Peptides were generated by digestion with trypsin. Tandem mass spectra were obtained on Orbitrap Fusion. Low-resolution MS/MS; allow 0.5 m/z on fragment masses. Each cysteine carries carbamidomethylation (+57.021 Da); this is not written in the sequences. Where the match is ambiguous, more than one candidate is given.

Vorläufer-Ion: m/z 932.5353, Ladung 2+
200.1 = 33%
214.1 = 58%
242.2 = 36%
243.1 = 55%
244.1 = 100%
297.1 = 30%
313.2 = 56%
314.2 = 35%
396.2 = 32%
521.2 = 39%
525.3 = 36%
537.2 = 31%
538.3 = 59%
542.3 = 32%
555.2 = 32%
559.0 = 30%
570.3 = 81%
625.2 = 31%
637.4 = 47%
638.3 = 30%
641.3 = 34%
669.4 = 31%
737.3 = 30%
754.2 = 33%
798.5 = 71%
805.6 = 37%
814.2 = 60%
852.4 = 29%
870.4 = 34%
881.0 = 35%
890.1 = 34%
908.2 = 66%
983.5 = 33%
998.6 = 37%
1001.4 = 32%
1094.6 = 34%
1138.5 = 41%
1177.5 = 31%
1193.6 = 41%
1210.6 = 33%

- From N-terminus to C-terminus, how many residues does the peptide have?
  It has 17 residues.

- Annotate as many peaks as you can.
  244.1  y2 +PK
570.3  y5 +VNL
669.4  y6 +V
983.5  y9 +NTV
1210.6  y11 +VQ
242.2  b2 +QL
313.2  b3 +A
555.2  b5 +QN
852.4  y8-NH3
537.2  b5-H2O
538.3  b5-NH3
214.1  a2

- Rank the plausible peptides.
  QLAQNVVQNTVVVNLPK
Confidence: confident, 99%

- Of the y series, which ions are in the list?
  y2, y5, y6, y9 and y11.

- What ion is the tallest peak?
  Ion y2 is the peak at m/z 244.1: the last 2 residues (PK), charge 1+.

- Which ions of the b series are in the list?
  b2, b3 and b5.